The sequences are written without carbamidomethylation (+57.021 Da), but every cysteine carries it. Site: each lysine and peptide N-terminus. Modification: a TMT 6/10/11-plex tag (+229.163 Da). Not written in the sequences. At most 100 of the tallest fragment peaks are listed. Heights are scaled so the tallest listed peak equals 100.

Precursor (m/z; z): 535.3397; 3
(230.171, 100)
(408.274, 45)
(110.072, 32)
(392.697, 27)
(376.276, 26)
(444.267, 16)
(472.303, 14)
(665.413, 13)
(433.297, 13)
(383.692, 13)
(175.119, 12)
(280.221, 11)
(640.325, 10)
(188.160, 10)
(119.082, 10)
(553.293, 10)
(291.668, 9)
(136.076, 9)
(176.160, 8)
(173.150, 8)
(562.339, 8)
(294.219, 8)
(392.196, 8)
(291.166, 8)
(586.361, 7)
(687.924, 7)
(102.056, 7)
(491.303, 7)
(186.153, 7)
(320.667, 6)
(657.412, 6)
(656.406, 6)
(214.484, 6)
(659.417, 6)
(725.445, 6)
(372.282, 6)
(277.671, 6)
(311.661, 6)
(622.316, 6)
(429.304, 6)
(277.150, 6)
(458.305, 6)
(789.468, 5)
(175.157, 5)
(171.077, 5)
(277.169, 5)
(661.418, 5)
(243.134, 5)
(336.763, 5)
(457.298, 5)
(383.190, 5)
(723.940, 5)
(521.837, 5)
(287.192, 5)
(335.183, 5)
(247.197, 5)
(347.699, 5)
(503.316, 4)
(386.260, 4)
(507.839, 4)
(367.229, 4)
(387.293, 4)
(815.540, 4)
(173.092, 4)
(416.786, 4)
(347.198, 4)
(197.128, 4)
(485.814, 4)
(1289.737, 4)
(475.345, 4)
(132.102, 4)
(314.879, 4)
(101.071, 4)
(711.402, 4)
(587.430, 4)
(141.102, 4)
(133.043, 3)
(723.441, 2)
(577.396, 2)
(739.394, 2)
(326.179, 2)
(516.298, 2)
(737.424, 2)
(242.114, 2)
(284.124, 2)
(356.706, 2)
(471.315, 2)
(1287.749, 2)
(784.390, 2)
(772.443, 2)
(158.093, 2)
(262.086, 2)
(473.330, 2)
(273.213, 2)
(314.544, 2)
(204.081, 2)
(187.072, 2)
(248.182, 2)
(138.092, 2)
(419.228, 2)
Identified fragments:
376.276  y1
475.345  y2
789.468  y5
587.430  b1
294.219  b1^2
815.540  b3
408.274  b3^2
472.303  b4^2
772.443  y5-17
101.071  immonium Q
102.056  immonium E
230.171  intact tag
Shortlist:
#1 KDIQEGVK (prob. 0.90)
PTMs: only the fixed ones; Elemental formula: C63[13C]12H129N14[15N]3O20; Monoisotopic mass: 1602.9913 Da; Mass error: +3.7 ppm; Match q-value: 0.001; Protein's organism: Mus musculus; Observed mass: 1602.997 Da; Residues whose order the peaks leave open: D2-I3, E5-G6

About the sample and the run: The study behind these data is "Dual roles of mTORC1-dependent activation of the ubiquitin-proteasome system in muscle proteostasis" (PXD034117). The biological material was derived from Mus musculus. Recorded for this sample: material: skeletal muscle. Proteins were cut into peptides with trypsin. Measured on Q Exactive HF.